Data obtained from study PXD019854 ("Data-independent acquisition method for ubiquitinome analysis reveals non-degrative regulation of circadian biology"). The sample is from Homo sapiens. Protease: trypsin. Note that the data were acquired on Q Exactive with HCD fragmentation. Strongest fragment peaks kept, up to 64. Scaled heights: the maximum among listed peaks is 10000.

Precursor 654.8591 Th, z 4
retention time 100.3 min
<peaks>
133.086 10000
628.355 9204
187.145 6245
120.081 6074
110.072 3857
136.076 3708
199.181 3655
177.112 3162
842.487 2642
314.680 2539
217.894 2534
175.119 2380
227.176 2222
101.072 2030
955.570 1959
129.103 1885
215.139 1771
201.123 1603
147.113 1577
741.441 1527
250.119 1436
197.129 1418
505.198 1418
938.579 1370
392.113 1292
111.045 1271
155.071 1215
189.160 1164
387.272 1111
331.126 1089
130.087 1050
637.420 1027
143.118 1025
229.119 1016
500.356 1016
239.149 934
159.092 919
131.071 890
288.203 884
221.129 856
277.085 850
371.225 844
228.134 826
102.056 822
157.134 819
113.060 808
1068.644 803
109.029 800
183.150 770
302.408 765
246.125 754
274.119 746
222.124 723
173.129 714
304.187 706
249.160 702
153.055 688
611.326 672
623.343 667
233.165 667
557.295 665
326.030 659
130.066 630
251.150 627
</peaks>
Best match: LLSQDFVQIM[+15.9949]EDIILTLPK[+114.0429]NR
Probability: 90%
Could also be: none
Modified residues: oxidation on M10 and a diglycine remnant of ubiquitin on K19
Monoisotopic mass: 2615.3993 Da
From protein: Probable ATP-dependent RNA helicase DDX6 (DDX6, P26196)
Position in protein: 251-271
Stretches of unproven order: S3-D5, F6-I14, P18-N20
Peaks accounted for: y1 = 175.119 | y4 = 628.355 | y4^2 = 314.680 | y5 = 741.441 | y5^2 = 371.225 | y6 = 842.487 | y7 = 955.570 | b2 = 227.176 | b5 = 557.295 | y4-NH3 = 611.326 | a2 = 199.181 | int SQD = 331.126 | int M[+15.9949]ED = 392.113 | int IM[+15.9949]ED = 505.198 | immonium Q = 101.072 | immonium E = 102.056 | immonium F = 120.081